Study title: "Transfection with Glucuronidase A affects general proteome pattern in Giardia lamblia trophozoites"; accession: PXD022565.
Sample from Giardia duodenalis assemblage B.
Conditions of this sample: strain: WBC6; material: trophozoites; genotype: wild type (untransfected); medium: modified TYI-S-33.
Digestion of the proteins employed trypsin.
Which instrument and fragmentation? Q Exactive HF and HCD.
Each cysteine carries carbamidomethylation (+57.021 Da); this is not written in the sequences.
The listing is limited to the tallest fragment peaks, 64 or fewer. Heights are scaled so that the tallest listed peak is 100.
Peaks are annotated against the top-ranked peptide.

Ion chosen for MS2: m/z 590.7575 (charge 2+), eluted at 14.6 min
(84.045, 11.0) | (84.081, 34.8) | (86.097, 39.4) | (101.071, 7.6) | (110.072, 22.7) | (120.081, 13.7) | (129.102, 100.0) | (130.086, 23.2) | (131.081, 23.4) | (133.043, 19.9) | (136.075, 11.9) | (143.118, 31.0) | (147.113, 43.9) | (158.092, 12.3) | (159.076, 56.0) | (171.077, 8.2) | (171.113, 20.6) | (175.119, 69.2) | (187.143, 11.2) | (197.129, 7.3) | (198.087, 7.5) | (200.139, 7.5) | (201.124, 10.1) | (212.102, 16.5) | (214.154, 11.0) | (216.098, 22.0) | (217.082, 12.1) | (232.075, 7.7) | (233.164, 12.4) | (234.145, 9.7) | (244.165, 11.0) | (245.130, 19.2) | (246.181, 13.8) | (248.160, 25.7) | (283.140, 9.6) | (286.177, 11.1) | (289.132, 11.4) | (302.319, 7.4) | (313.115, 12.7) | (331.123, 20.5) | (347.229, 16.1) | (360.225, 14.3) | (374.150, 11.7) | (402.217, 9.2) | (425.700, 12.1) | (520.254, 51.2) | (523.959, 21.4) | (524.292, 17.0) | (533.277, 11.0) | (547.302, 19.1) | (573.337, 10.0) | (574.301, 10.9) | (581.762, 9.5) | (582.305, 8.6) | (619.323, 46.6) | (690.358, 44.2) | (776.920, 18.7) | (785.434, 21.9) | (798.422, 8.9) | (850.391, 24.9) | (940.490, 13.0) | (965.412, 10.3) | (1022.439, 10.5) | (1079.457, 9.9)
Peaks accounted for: 84.081: K-17 immonium, 129.102: y1-18, 130.086: y1-17, 131.081: a2, 133.043: C(cam) immonium, 147.113: y1, 159.076: b2, 198.087: b3-18, 216.098: b3, 246.181: y2, 313.115: b4-18, 331.123: b4, 360.225: y3, 374.150: int. VCN, 425.700: y7^2, 520.254: y4, 619.323: y5, 690.358: y6, 850.391: y7, 965.412: y8, 1022.439: y9, 1079.457: y10
Candidate peptides:
1) TGGDCAVCNVK (prob. 99%)
Monoisotopic mass: 1179.5012 Da | Precursor error: -0.7 ppm | Explained intensity: 49% | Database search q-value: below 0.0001 | Protein match: Uncharacterized protein (QR46_0358, A0A132NZY4) | Location: 954-964 | Organism: Giardia duodenalis | Measured neutral mass: 1179.500 Da